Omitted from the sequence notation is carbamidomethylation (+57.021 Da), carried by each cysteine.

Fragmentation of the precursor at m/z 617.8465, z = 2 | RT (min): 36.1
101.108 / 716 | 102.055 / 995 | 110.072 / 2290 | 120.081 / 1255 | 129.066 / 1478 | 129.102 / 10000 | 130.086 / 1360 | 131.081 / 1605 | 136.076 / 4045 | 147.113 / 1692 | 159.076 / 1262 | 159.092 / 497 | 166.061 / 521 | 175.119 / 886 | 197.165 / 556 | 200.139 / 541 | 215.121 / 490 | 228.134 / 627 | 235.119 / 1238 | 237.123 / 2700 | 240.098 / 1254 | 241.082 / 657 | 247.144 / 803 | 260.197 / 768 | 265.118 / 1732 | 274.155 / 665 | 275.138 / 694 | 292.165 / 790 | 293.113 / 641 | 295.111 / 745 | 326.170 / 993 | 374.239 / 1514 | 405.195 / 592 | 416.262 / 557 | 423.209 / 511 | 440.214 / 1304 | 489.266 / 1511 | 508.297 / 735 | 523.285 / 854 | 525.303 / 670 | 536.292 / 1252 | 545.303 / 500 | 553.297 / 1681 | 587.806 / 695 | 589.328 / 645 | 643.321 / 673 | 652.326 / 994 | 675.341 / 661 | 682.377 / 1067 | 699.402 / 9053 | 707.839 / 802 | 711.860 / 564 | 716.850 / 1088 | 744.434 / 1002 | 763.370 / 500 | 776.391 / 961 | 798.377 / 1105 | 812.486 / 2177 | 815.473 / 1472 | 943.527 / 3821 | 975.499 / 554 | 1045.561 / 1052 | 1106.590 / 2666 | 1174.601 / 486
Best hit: KYMLPLDNLK
ID confidence: very high, 99%
Molecular formula: C57H95N13O15S
Calculated mass: 1233.6791 Da
Matched intensity: 59%
Bond coverage: 8 of 9
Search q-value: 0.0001
Neutral mass: 1233.678 Da
Order not fixed by the main ion series: P5-L6
Peak labels: 147.113 [y1]; 260.197 [y2]; 374.239 [y3]; 489.266 [y4]; 699.402 [y6]; 812.486 [y7]; 943.527 [y8]; 1106.590 [y9]; 292.165 [b2]; 423.209 [b3]; 536.292 [b4]; 975.499 [b8]; 129.102 [y1-H2O]; 130.086 [y1-NH3]; 682.377 [y6-NH3]; 274.155 [b2-H2O]; 275.138 [b2-NH3]; 405.195 [b3-H2O]; 101.108 [a1]; 508.297 [a4]; 200.139 [int NL-CO]; 228.134 [int NL]; 295.111 [int YM]; 326.170 [int PLD]; 440.214 [int PLDN]; 553.297 [int PLDNL]; 136.076 [Y immonium]
Further peaks fit a co-eluting peptide: EQYEEETEAKAELQR/3 at m/z 618.29, with 175.119 [y1]; 416.262 [y3]; 545.303 [y4]; 744.434 [y6]; 815.473 [y7]; 1045.561 [y9]; 1174.601 [y10]

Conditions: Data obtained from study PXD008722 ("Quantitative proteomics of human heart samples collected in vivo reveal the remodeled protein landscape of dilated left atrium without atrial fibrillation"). The sample analysed here came from Homo sapiens. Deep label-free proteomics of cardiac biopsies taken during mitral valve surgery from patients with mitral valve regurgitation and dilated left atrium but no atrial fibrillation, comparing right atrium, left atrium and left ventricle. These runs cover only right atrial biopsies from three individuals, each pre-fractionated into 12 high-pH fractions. Recorded for this sample: material: right atrium biopsy; clinical group: mitral valve regurgitation; fraction: 5. The peptides come from proteins digested with trypsin. Spectra from Q Exactive, fragmentation method HCD.